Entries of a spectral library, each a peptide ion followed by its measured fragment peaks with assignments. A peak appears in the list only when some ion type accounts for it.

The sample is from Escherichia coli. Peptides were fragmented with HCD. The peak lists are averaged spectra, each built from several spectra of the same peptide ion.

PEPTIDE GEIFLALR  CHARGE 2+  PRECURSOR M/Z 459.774
84.045 99 imm(E-H2O)
86.097 999 imm(L/I)
102.055 64 imm(E)
120.081 435 imm(F)
159.077 132 a2
175.119 292 y1
187.071 198 b2
359.241 101 y3
472.324 205 y4
619.392 340 y5
732.477 101 y6
Match probability: 99%